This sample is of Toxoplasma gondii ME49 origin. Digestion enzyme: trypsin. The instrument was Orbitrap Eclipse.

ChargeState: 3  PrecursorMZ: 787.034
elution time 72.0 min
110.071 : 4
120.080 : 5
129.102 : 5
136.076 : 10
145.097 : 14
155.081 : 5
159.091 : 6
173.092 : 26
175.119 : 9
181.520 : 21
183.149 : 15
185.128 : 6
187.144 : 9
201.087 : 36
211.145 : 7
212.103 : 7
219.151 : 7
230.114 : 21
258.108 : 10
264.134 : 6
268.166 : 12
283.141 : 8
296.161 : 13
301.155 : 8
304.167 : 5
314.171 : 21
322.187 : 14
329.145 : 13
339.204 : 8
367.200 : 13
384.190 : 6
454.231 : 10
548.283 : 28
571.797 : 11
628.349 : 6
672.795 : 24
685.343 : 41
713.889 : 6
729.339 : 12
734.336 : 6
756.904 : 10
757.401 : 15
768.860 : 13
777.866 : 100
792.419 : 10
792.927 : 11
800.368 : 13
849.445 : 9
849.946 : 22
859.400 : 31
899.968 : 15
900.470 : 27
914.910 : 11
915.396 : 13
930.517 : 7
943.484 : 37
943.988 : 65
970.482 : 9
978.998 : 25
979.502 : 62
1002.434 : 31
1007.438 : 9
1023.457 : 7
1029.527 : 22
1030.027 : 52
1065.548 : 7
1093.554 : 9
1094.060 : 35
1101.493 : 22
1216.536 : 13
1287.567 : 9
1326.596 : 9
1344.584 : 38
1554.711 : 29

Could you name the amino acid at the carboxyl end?
Arginine, i.e. R.

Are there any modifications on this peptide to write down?
No modifications to list.

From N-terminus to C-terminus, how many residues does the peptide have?
A total of 21 residues.

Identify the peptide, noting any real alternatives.
  EALAEQYPIGADVSDDHPEFR (prob. 99%)

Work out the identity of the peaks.
mz,ion
110.071,imm H
120.080,imm F
136.076,imm Y
173.092,a2
175.119,y1
183.149,internal-PI-CO
185.128,internal-AL
201.087,b2
211.145,internal-PI
230.114,internal-EQ-CO
258.108,internal-EQ
268.166,internal-PIG
296.161,b3-H2O
314.171,b3
322.187,y2
329.145,internal-AEQ
339.204,internal-PIGA
367.200,b4-H2O
454.231,internal-PIGAD
548.283,y4
672.795,y12++
685.343,y5
729.339,y13++
768.860,y14-H2O++
777.866,y14++
800.368,y6
859.400,y15++
914.910,y16-NH3++
915.396,y7
1002.434,y8
1023.457,y18++
1101.493,y9
1216.536,y10
1287.567,y11
1344.584,y12
1554.711,y14

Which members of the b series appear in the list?
b2 and b3.